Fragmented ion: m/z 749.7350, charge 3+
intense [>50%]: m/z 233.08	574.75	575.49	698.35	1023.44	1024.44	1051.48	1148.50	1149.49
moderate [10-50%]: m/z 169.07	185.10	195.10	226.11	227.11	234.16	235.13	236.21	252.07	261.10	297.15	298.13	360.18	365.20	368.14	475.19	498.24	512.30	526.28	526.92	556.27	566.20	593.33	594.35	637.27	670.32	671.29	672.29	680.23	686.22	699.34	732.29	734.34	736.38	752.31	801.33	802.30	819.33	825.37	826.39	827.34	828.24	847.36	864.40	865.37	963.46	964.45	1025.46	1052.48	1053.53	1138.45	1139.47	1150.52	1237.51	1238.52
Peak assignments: y2 (226.11); y3 (297.15); b3 (365.20); y4 (368.14); b13 3+ (475.19); y10 2+ (526.28); b5 (566.20); y11 2+ (574.75); y6 (593.33); y6 isotope (594.35); b6 (680.23); b20 3+ (698.35); b7-NH3 (734.34); y8 (825.37); b8-NH3 (847.36); b8 (864.40); b8 isotope (865.37); b9 (963.46); y10 (1051.48); y10 isotope (1052.48); y11 (1148.50); y11 isotope (1149.49)
Candidate: INHSNNAIVK[Label:13C(6)15N(2)]PPEMTPQAAAK[Label:13C(6)15N(2)]
Estimated confidence: 0.99
Mods: a heavy SILAC label on K10 and a heavy SILAC label on K21; Molecular formula: C84[13C]12H159N25[15N]4O30S; Error: +0.9 ppm; Source protein: Splicing regulatory glutamine/lysine-rich protein 1 (SREK1, Q8WXA9); Species: Homo sapiens; Order not shown by the fragments: I1-H3, S4-N5, A7-I8, P12-E13, M14-T15, P16-Q17

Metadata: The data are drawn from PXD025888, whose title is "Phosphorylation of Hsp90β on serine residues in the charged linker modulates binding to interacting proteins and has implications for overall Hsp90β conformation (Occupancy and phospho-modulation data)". The sample was sourced from Homo sapiens. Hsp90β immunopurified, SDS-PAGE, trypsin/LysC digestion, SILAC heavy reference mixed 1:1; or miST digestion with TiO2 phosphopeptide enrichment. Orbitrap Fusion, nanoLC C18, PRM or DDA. Recorded on Orbitrap Fusion. Fragment m/z values are accurate only to about 0.5.